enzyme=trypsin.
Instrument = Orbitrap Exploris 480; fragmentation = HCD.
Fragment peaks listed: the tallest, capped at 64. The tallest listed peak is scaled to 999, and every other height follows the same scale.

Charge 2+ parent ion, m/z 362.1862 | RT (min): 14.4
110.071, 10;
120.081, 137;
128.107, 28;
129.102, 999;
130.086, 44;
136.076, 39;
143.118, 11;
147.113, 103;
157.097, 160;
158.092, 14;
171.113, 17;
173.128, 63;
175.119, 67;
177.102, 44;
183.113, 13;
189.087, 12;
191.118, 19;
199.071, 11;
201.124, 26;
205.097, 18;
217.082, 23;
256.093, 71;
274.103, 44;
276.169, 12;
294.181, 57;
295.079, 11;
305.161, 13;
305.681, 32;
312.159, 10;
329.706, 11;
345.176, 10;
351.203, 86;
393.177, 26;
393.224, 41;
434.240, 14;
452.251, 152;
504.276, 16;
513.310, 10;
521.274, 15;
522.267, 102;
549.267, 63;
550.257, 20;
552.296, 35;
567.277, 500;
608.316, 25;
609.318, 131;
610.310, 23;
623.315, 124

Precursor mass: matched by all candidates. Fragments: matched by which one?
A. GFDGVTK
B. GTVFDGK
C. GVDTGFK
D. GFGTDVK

Candidate C, GVDTGFK. Matched b and y ions by option: 2 for A, 1 for B, 6 for C and 2 for D.

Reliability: 99%
Peaks accounted for: y1+ = 147.113, y2+ = 294.181, y3+ = 351.203, y4+ = 452.251, y5+ = 567.277, b2+ = 157.097, y1-NH3+ = 130.086, y2-H2O+ = 276.169, y4-H2O+ = 434.240, y5-H2O+ = 549.267, a2+ = 129.102, int. GF-CO = 177.102, int. DT-CO = 189.087, int. DT-H2O = 199.071, int. GF = 205.097, int. DT = 217.082, int. DTG-H2O = 256.093, int. DTG = 274.103, immonium F = 120.081